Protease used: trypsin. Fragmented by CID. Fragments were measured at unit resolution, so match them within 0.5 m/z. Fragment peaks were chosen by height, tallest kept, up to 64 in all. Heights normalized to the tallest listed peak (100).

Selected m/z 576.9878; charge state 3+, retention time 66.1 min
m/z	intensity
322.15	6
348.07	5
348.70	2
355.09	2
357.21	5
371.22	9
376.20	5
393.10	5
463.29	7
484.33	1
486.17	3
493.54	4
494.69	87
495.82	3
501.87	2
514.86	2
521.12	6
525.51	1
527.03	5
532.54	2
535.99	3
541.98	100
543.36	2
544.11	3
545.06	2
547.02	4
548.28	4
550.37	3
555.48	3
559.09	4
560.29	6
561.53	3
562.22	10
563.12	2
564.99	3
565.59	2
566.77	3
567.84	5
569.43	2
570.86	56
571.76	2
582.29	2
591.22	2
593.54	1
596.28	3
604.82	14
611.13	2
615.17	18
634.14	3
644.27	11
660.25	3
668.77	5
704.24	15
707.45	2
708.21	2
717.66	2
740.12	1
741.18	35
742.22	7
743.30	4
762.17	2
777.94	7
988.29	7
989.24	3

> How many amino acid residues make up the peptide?
Number of residues: 13.

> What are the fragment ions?
mz,ion
322.15,y2
393.10,y3
521.12,y4
634.14,y5
762.17,y6
988.29,y8
494.69,y8²⁺
741.18,b5
371.22,b5²⁺
604.82,b9²⁺
704.24,b11²⁺
570.86,p-H2O³⁺
742.22,b5 isotope
989.24,y8 isotope

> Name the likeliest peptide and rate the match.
{"(tmt)-VVDPTPEQLQAFR": "very strong, 99%"}

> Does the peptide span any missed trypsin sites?
No missed sites.

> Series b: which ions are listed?
b5, b9 and b11.

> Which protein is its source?
RAF proto-oncogene serine/threonine-protein kinase (Raf1, Q99N57), residues 379 to 391.